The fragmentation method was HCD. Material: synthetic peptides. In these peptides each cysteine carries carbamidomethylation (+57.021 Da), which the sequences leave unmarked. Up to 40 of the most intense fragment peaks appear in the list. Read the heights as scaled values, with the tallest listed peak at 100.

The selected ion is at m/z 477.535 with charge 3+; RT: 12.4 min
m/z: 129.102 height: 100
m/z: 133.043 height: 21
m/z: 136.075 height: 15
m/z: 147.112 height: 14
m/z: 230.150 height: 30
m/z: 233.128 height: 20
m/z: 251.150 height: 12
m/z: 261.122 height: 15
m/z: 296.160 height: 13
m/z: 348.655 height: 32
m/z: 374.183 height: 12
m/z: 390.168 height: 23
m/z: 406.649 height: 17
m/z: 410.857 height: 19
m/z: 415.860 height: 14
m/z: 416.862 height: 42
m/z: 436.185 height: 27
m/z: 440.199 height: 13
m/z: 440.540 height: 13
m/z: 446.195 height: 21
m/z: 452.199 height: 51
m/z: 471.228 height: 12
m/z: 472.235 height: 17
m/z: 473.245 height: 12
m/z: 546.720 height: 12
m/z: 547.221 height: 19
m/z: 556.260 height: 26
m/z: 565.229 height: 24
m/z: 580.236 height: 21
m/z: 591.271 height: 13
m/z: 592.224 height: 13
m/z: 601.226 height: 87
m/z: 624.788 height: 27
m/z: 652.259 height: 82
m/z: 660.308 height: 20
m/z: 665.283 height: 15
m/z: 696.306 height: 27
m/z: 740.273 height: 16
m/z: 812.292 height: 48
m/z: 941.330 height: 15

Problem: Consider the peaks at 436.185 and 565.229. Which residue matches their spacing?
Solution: Subtraction gives 129.044, which matches the residue mass of glutamate (E) (129.043).

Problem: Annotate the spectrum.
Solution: y1 = 147.112 | y3 = 436.185 | y4 = 565.229 | y5 = 652.259 | y6 = 812.292 | y6^2 = 406.649 | y7 = 941.330 | y9^2 = 601.226 | y10^2 = 665.283 | b2 = 230.150 | b6^2 = 390.168 | y1-H2O = 129.102 | y4-H2O = 547.221 | y9-H2O^2 = 592.224 | PY-CO internal = 233.128 | PY internal = 261.122 | Imm-C(cam) = 133.043 | Imm-Y = 136.075

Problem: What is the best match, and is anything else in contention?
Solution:
* TKPYECSECEK	0.99